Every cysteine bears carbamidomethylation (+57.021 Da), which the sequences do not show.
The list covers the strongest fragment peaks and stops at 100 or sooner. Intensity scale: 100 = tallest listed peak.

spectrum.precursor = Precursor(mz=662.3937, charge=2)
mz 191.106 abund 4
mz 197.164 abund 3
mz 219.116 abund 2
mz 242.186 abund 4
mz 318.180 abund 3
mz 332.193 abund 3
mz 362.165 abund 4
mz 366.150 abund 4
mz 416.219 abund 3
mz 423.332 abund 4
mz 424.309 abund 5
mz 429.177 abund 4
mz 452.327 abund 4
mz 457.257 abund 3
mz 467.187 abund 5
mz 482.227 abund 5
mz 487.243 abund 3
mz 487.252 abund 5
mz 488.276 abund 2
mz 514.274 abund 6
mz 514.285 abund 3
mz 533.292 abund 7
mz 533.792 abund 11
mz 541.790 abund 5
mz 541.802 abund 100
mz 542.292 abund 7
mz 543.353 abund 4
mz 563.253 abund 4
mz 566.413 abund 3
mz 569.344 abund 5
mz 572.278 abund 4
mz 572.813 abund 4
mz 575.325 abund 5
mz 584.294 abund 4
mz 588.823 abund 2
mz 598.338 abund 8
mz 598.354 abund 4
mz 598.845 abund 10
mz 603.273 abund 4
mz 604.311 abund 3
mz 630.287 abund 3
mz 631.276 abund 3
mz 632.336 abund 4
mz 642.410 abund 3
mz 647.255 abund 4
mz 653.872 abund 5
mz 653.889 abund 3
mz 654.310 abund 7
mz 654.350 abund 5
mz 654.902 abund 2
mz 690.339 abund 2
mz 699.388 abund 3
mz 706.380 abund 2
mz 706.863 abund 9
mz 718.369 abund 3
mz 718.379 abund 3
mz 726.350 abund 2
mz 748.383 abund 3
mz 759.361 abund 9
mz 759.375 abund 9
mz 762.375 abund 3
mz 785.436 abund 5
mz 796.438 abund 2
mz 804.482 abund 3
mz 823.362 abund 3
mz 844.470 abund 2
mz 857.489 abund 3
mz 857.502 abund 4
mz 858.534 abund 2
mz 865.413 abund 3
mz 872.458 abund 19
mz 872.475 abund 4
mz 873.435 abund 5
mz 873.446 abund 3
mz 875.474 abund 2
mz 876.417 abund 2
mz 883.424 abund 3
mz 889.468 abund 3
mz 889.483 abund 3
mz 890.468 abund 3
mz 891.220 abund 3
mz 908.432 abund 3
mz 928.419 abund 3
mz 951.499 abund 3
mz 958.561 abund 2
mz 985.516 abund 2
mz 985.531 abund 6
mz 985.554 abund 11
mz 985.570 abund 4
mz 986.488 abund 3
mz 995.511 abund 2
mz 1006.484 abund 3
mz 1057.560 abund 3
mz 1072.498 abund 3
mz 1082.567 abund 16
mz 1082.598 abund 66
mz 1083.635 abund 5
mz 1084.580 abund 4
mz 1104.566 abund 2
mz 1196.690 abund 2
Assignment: KIPLLNNNIER
How sure: 99%
Theoretical neutral mass: 1322.7670 Da
Precursor mass error: +4.4 ppm
Bonds covered: 6 of 10
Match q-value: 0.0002
Protein: Uncharacterized protein (NEF87_004556, A0ABY6I0C3)
Taxon: Candidatus Lokiarchaeum
Neutral mass: 1322.773 Da
Order not shown by the fragments: N6-E10
Assigned peaks:
* 759.375 = y6
* 872.458 = y7
* 985.531 = y8
* 1082.598 = y9
* 541.802 = y9++
* 598.338 = y10++
* 242.186 = b2
* 452.327 = b4
* 575.325 = b10++
* 533.292 = y9-NH3++
* 653.872 = parent-NH3++
* 598.845 = y10++ isotope

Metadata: Sample source (organism): Candidatus Lokiarchaeum ossiferum. Proteolysis was carried out with trypsin. Mass spectrometer used: timsTOF HT.